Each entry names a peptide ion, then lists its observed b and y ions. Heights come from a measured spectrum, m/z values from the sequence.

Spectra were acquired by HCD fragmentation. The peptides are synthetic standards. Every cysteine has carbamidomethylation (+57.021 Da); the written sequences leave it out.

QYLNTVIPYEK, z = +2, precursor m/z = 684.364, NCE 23
147.113 77 y1
276.155 38 y2
292.129 211 b2
405.213 135 b3
536.271 999 y4
649.356 288 y5
719.372 38 b6
748.424 192 y6
832.456 77 b7
849.472 173 y7
963.515 250 y8
1076.599 269 y9
1221.615 19 b10

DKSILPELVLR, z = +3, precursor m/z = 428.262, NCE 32
175.119 290 y1
244.129 130 b2
250.681 20 y4++
279.168 10 b5++
288.203 250 y2
327.695 20 b6++
331.161 80 b3
363.729 400 y6++
387.271 539 y3
444.245 400 b4
500.355 999 y4
557.329 320 b5
629.398 609 y5
654.382 10 b6
726.451 609 y6
783.425 100 b7
896.509 10 b8

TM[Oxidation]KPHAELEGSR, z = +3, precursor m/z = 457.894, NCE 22
249.090 120 b2
281.153 30 y5++
306.152 190 b5++
319.172 190 y3
341.671 210 b6++
381.193 90 y7++
406.192 230 b7++
448.215 190 y4
449.723 70 y8++
462.734 150 b8++
498.249 330 y9++
527.255 100 b9++
561.299 280 y5
562.296 999 y10++
611.297 110 b5
635.814 220 y11++
690.342 200 y6
761.379 140 y7

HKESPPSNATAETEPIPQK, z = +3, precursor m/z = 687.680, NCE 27
147.113 60 y1
266.161 50 b2
275.171 50 y2
290.148 30 b5++
338.674 30 b6++
372.224 999 y3
382.190 30 b7++
395.204 30 b3
439.212 70 b8++
474.730 350 b9++
482.236 80 b4
485.308 20 y4
525.254 250 b10++
560.773 160 b11++
579.289 30 b5
582.361 430 y5
592.812 10 y11++
625.294 170 b12++
675.818 70 b13++
676.341 130 b6
711.404 90 y6
740.339 140 b14++
763.373 50 b7
788.866 100 b15++
790.402 50 y15++
812.451 350 y7
845.408 140 b16++
877.416 60 b8
941.494 360 y8
948.453 90 b9
1012.531 360 y9
1049.501 50 b10
1113.579 280 y10
1120.538 30 b11
1184.616 70 y11
1249.581 20 b12
1385.691 30 y13
1479.671 20 b14

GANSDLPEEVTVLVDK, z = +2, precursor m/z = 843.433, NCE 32
129.066 60 b2
147.113 60 y1
243.109 100 b3
262.140 190 y2
330.141 70 b4
361.208 110 y3
445.168 140 b5
474.292 230 y4
558.252 140 b6
564.811 110 y10++
573.361 90 y5
621.353 20 y11++
674.408 160 y6
773.477 70 y7
902.519 70 y8
1031.562 50 y9
1128.615 999 y10
1241.699 120 y11
1356.726 70 y12
1443.758 40 y13

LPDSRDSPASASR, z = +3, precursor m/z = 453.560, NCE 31
175.119 50 y1
211.144 20 b2
262.151 30 y2
294.659 50 y6++
333.188 40 y3
420.220 210 y4
473.739 10 y9++
491.257 110 y5
517.255 859 y10++
574.768 619 y11++
588.310 70 y6
623.295 999 y12++
675.342 60 y7
771.363 10 b7
790.369 30 y8

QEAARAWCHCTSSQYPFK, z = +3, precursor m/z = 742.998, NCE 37
147.113 460 y1
258.108 140 b2
294.181 460 y2
329.146 50 b3
391.234 999 y3
407.204 20 b7++
487.219 30 b8++
554.297 200 y4
555.749 190 b9++
556.284 90 b5
635.764 130 b10++
686.288 120 b11++
729.804 60 b12++
769.388 100 y6
773.320 280 b13++
813.400 170 b7
836.356 20 y13++
837.349 90 b14++
856.420 120 y7
973.431 240 b8
985.443 30 y16++
1110.490 140 b9
1117.498 90 y9

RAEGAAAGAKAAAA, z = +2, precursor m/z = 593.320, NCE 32
161.092 60 y2
232.129 10 y3
303.166 20 y4
314.164 10 b7++
342.675 40 b8++
357.188 40 b3
378.193 30 b9++
431.261 60 y5
442.241 50 b10++
477.759 999 b11++
485.247 60 b5
513.278 869 b12++
548.797 260 b13++
556.284 150 b6
627.321 200 b7
684.342 180 b8
755.379 779 b9
883.474 140 b10
954.512 50 b11

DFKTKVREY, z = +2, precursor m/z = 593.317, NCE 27
182.081 190 y1
263.103 40 b2
391.198 50 b3
438.259 40 b7++
462.269 440 y7++
467.225 70 y3
492.245 80 b4
502.780 130 b8++
535.803 999 y8++
566.293 150 y4
694.388 160 y5
719.409 30 b6
795.436 519 y6
923.531 90 y7

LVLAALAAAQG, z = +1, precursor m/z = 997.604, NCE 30
204.098 50 y2
213.160 170 b2
275.135 50 y3
326.244 170 b3
397.281 320 b4
417.209 30 y5
468.318 999 b5
530.293 30 y6
581.402 440 b6
652.439 460 b7
723.476 280 b8
794.513 90 b9

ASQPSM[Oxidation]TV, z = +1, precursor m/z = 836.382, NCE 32
219.134 10 y2
287.135 50 b3
366.169 110 y3
453.201 90 y4
550.254 999 y5
618.255 30 b6
678.313 30 y6
719.303 20 b7

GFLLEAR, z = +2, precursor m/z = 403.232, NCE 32
175.119 240 y1
205.097 370 b2
246.156 639 y2
318.181 70 b3
375.199 509 y3
488.283 999 y4
601.367 929 y5